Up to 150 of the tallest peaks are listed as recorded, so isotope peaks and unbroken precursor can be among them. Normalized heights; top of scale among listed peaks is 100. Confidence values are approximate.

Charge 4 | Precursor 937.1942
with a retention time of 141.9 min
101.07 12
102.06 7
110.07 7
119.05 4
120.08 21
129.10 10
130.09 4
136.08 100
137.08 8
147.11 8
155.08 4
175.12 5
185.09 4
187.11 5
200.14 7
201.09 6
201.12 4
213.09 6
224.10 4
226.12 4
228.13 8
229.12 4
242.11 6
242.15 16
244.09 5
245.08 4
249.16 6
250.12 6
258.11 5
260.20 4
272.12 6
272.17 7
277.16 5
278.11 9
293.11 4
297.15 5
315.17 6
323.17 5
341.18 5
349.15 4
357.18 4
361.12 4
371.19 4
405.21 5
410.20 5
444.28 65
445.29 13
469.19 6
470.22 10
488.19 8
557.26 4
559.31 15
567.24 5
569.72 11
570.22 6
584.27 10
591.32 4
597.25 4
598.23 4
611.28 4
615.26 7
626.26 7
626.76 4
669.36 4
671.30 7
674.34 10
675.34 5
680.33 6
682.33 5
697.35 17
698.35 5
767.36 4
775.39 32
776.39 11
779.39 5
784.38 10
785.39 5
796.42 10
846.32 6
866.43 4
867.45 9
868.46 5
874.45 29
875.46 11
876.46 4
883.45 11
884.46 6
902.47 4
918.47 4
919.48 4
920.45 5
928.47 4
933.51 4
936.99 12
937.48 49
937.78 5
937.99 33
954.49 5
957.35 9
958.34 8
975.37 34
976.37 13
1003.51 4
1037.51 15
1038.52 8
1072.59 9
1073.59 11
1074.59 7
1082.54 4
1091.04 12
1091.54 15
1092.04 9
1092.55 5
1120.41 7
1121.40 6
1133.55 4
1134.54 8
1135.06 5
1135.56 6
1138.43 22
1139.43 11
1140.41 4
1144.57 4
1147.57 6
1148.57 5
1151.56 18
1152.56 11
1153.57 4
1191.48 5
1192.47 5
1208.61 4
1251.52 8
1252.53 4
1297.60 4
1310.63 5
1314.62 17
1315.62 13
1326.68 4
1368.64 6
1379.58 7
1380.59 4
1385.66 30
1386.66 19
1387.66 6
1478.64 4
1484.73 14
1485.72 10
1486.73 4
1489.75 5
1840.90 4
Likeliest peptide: QELDEC[Carbamidomethyl]AEYLQVSPGSVENLVAYNYVTDDPSLK
Assignment confidence: 0.99
Alternatives: none in contention
Mods: carbamidomethylation on C6 | Molecular formula: C163H249N39O60S | Monoisotopic mass: 3744.7353 Da | Intensity explained: 66% | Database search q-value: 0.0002 | Measured neutral mass: 3744.748 Da | Stretches of unproven order: Q1-E2, D4-E5, C6-A7, P14-V17, E18-L20, P30-S31
Peak annotations:
a1	101.07
immonium E	102.06
y1-H2O	129.10
y1-NH3	130.09
immonium Y	136.08
immonium Y+i	137.08
y1	147.11
int. PG	155.08
int. SP	185.09
int. VS	187.11
int. QV-CO	200.14
int. AE	201.09
int. VT	201.12
int. DP	213.09
int. SPG-H2O	224.10
int. QV	228.13
int. LD	229.12
int. SPG	242.11
int. LQ	242.15
int. EN	244.09
int. DE	245.08
int. YL-CO	249.16
int. YN-CO	250.12
b2	258.11
y2	260.20
int. YL	277.16
int. YN	278.11
int. EY	293.11
int. QVS-H2O	297.15
int. QVS	315.17
int. VSPG	341.18
int. AYN	349.15
int. ENL	357.18
int. EC[Carbamidomethyl]A	361.12
b3	371.19
int. YLQ	405.21
y4	444.28
y4+i	445.29
b4-NH3	469.19
int. PGSVE	470.22
y5	559.31
int. PGSVEN	584.27
b5-H2O	597.25
b5-NH3	598.23
b5	615.26
y6	674.34
y6+i	675.34
y7	775.39
y7+i	776.39
b7	846.32
y8	874.45
y8+i	875.46
y8+2i	876.46
b8-H2O	957.35
b8-NH3	958.34
b8	975.37
b8+i	976.37
y9	1037.51
y9+i	1038.52
y20-NH3^2	1082.54
y20^2	1091.04
y20^2+i	1091.54
y20^2+2i	1092.04
y20^2+3i	1092.55
y10-H2O	1133.55
y21^2	1134.54
b9	1138.43
b9+i	1139.43
y10	1151.56
y10+i	1152.56
b10	1251.52
b10+i	1252.53
y11-NH3	1297.60
y11	1314.62
y11+i	1315.62
y12-NH3	1368.64
b11	1379.58
b11+i	1380.59
y12	1385.66
y12+i	1386.66
y12+2i	1387.66
b12	1478.64
y13	1484.73
y13+i	1485.72
y13+2i	1486.73
y16	1840.90

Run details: Material from Aedes aegypti aegypti was analysed. Eggshells enriched by Dounce homogenization and filtration, extracted in 6 M guanidine HCl, ethanol precipitated, run 1 cm into SDS-PAGE gel, in-gel trypsin/LysC digestion, Q Exactive Plus nanoESI LC-MS/MS. Conditions of this sample: material: eggshell from mature ovarian follicles; extract: 6 M guanidine hydrochloride extraction, gel band; time: 4 days after blood meal. Enzyme: trypsin. Acquired on Q Exactive Plus.